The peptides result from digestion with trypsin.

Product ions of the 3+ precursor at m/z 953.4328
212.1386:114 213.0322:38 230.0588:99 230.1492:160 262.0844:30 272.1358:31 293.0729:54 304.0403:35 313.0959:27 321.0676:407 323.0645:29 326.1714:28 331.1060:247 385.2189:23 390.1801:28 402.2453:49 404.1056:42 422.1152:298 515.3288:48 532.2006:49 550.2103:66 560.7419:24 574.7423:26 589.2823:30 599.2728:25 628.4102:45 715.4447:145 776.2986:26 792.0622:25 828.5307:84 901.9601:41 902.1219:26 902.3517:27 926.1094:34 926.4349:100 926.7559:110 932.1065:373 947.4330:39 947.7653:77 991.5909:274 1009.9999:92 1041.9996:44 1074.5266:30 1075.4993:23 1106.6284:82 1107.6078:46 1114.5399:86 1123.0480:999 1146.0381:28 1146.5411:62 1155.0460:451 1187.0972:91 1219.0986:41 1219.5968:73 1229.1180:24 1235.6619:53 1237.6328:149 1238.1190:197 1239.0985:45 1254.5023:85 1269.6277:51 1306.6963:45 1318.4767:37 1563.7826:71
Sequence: C[Carbamidomethyl]C[Carbamidomethyl]TKPESERM[Oxidation]PC[Carbamidomethyl]AEDYLSLILNR - 99%
PTMs: carbamidomethylation on C1, carbamidomethylation on C2, oxidation on M10 and carbamidomethylation on C12
Formula: C117H192N34O41S4
Calculated mass: 2857.2867 Da
Bonds covered: 15 of 22
Residues whose order the peaks leave open: P5-E6, S7-R9, P11-C12, L21-R23
Peak annotations:
| m/z | ion |
|---|---|
| 1123.0480 | y_19-CH4SO^2 |
| 1155.0460 | y_19^2 |
| 321.0676 | b_2 |
| 932.1065 | precursor-CH4SO^3 |
| 422.1152 | b_3 |
| 991.5909 | y_8 |
| 230.1492 | int. TK |
| 715.4447 | y_6 |
| 212.1386 | int. TK-H2O |
| 1009.9999 | y_17-CH4SO^2 |
| 1187.0972 | y_20-CH4SO^2 |
| 828.5307 | y_7 |
| 1106.6284 | y_9 |
| 947.7653 | precursor-NH3^3 |
| 1219.5968 | y_20^2 13C |
| 1563.7826 | y_13 |
| 550.2103 | b_4 |
| 1146.5411 | y_19-NH3^2 |
| 293.0729 | a_2 |
| 1235.6619 | y_10 |
| 1269.6277 | y_21^2 |
| 532.2006 | b_4-H2O |
| 402.2453 | y_3 |
| 515.3288 | y_4 |
| 1306.6963 | y_11 |
| 628.4102 | y_5 |
| 1041.9996 | y_17^2 |
| 404.1056 | b_3-H2O |
| 1219.0986 | y_20^2 |
| 947.4330 | precursor-H2O^3 |
| 272.1358 | y_2-NH3 |
| 262.0844 | int. C[Carbamidomethyl]T |
| 390.1801 | int. C[Carbamidomethyl]TK |
| 1146.0381 | y_19-H2O^2 |
| 776.2986 | b_6 |
| 574.7423 | b_9^2 |
| 599.2728 | int. PESER |
| 385.2189 | y_3-NH3 |